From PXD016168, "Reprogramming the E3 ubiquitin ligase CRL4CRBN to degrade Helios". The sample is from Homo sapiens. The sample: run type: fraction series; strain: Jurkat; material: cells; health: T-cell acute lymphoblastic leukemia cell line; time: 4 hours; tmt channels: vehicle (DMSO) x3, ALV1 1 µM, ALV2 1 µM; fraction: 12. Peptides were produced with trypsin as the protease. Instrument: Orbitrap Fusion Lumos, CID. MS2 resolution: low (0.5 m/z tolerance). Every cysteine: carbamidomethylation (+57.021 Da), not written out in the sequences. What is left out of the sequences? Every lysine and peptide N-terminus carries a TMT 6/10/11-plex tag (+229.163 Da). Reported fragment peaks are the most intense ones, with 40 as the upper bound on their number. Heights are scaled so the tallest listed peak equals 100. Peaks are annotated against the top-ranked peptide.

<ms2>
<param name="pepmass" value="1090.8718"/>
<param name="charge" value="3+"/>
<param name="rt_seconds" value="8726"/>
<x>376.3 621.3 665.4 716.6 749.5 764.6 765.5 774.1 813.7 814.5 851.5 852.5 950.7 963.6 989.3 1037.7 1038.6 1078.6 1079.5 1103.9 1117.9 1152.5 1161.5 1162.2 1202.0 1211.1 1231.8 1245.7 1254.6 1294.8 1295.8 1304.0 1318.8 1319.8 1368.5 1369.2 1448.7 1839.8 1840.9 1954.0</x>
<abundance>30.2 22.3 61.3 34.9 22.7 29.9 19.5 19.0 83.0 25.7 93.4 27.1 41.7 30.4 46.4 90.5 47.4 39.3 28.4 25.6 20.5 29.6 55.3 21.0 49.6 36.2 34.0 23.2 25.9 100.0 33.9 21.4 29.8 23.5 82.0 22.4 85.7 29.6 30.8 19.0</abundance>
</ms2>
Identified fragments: 376.3 y1 +K; 665.4 y4 +SSD; 764.6 y5 +V; 851.5 y6 +S; 950.7 y7 +V; 1037.7 y8 +S; 1231.8 y10 +GH; 1318.8 y11 +S; 716.6 y12^2+ +L; 774.1 y13^2+ +D; 989.3 y17^2+; 621.3 b3 +DFE; 749.5 b4 +Q; 963.6 b6 +TL; 1078.6 b7 +D; 1839.8 b14; 1117.9 b18^2+; 1161.5 b19^2+ +S; 1304.0 b22^2+ +VSV; 1152.5 b19-18^2+ or b19-17^2+; 1211.1 y21^2+ or b20^2+; 1294.8 b9 or b22-18^2+; 852.5 y6 isotope; 1038.6 y8 isotope; 1079.5 b7 isotope; 1319.8 y11 isotope; 1840.9 b14 isotope
First choice: DFEQTLDTDSTLEDLSGHSVSVSSDK
Confidence: 0.99
Cleavages seen: 15 of 25
Protein match: Centrosome-associated protein 350 (CEP350, Q5VT06)
Position in protein: 1222-1247
Organism: Homo sapiens
Order not fixed by the main ion series: D1-E3, T5-L6, T8-D9, S10-E13, G17-H18, S23-D25